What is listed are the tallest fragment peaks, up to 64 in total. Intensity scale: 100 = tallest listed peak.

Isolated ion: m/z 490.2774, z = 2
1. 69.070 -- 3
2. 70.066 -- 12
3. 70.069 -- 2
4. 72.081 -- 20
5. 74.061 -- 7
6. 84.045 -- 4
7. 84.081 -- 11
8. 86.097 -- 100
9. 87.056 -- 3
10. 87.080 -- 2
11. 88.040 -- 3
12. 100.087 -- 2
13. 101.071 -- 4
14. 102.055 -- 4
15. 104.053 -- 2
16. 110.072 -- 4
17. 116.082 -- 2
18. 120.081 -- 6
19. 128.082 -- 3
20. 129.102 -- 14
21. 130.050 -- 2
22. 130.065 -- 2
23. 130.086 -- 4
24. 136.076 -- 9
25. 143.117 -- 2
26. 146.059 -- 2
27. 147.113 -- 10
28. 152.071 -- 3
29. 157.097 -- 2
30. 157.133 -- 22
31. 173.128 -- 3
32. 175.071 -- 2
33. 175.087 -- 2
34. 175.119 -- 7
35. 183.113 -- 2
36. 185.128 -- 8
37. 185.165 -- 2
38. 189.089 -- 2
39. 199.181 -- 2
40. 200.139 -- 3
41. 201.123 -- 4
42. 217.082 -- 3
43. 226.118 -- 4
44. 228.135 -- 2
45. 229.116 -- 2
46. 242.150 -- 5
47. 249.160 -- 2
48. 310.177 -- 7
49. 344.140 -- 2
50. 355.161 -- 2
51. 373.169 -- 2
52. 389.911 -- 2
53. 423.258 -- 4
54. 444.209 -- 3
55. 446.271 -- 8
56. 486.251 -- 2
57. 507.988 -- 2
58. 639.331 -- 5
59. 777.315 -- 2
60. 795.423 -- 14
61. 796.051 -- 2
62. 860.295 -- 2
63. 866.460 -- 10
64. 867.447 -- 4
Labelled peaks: 147.113 y_1; 310.177 y_2; 423.258 y_3; 639.331 y_5; 795.423 y_7; 866.460 y_8; 185.128 b_2; 242.150 b_3; 129.102 y_1-H2O; 130.086 y_1-NH3; 157.133 a_2; 157.097 int GV; 189.089 int SE-CO; 217.082 int SE; 228.135 int AGV; 373.169 int GVSE; 72.081 imm(V); 84.045 imm(E-H2O); 84.081 imm(K-NH3); 86.097 imm(L/I); 102.055 imm(E); 136.076 imm(Y)
Proposed peptide: IAGVSEIYK
Chance of being right: 0.99
Close rivals: nothing close
Modified residues: none
Calculated monoisotopic mass: 978.5386 Da
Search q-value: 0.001
From protein: Histidinol dehydrogenase (hisD, E6MGI4)
Position in protein: 174-182
Observed mass: 978.540 Da

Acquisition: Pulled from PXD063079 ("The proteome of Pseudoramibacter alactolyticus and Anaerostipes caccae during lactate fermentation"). Species in the dataset: Anaerostipes caccae and Pseudoramibacter alactolyticus. Sample conditions: material: cells; time: mid-exponential phase. The protease used was trypsin. MS2 spectra: HCD, acquired on Q Exactive.